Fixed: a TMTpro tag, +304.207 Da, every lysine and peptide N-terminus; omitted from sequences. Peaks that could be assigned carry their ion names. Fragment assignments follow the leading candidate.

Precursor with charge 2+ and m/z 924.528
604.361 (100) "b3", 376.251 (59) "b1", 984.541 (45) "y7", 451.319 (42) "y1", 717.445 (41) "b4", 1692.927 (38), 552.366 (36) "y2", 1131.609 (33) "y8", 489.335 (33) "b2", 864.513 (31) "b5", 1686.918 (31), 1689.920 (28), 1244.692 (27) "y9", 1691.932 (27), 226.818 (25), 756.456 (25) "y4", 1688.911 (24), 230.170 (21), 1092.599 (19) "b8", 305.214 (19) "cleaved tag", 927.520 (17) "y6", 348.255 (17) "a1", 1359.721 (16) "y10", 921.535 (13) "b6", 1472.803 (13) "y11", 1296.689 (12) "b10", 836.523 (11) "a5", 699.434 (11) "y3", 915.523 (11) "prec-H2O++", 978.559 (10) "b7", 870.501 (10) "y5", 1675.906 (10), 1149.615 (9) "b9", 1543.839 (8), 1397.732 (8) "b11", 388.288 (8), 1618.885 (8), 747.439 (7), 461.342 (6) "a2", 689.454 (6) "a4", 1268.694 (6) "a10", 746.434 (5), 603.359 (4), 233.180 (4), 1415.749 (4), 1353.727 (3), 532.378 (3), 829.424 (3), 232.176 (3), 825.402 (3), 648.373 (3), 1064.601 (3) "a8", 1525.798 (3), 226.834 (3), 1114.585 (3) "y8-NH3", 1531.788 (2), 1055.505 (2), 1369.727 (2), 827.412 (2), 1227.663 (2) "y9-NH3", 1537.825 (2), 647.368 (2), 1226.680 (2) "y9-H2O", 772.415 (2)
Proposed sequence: AIDLFGGNGFTK
Match confidence: firm
Modified residues: only the fixed ones
Theoretical neutral mass: 1847.0438 Da
Share of listed intensity explained: 70%
Source protein: Short/branched chain specific acyl-CoA dehydrogenase, mitochondrial (Bd1973, Q6MLN4)
Location: 342-353
Neutral mass: 1847.041 Da

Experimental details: Species of origin: Bdellovibrio bacteriovorus HD100. The sample: strain: HD100 and K-12 MG1655; material: cell pellet; genotype: wild type; medium: Ca/HEPES buffer. Digestion enzyme: trypsin. These spectra were measured on Orbitrap Fusion Lumos.